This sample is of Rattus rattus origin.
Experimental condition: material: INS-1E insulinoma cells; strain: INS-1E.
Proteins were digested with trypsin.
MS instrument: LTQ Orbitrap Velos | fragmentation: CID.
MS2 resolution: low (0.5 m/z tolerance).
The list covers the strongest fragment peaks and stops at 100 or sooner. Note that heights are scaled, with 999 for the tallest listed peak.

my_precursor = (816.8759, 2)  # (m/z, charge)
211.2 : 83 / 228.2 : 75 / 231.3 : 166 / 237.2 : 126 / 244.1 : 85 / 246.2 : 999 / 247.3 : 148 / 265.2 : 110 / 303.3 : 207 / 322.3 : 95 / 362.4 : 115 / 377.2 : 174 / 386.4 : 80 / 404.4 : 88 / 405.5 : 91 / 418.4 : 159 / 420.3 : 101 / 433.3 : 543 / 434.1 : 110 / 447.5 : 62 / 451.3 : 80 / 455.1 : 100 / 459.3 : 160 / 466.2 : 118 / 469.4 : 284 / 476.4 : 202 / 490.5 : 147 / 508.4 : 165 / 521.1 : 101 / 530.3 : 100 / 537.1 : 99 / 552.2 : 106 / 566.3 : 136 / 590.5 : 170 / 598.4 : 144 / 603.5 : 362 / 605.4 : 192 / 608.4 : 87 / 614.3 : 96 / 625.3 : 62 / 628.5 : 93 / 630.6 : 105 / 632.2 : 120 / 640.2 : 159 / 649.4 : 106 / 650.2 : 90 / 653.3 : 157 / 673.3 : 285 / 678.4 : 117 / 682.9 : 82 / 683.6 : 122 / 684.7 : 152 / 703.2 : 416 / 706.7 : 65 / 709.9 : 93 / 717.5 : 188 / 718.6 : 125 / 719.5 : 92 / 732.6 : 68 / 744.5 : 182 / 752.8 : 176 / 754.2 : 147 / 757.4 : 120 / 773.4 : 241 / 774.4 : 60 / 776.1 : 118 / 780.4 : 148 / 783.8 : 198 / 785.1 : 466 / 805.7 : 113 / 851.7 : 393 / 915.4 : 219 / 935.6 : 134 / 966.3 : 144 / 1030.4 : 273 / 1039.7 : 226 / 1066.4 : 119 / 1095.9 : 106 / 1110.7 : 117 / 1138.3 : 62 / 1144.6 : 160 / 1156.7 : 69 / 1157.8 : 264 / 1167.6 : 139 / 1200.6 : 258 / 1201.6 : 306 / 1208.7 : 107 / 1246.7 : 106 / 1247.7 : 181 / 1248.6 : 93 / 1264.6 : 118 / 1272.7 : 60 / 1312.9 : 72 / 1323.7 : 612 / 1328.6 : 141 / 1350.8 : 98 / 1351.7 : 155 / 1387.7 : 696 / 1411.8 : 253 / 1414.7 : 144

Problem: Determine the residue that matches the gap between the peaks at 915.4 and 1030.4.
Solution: Observed 115.0, residue mass 115.0, matched to aspartate (D).

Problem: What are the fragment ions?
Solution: 246.2 -> y(2) +AR | 476.4 -> y(4) +DD | 915.4 -> y(7) +EM[Oxidation]Y | 1030.4 -> y(8) +D | 1200.6 -> y(10) +GL | 433.3 -> b(1) +[iTRAQ8plex]-Q | 490.5 -> b(2) +G | 603.5 -> b(3) +L | 1157.8 -> b(7) | 1272.7 -> b(8) +D | 1387.7 -> b(9) +D | 228.2 -> y(2)-H2O | 459.3 -> y(4)-NH3

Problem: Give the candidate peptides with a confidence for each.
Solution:
- [iTRAQ8plex]-QGLDEM[Oxidation]YDDAR 98%

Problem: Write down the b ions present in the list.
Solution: b1, b2, b3, b7, b8 and b9.

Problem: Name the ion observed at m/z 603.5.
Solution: Assignment for m/z 603.5: b(3), i.e. the first 3 residues (QGL), charge 1+.

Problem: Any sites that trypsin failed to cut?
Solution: Missed sites: 0.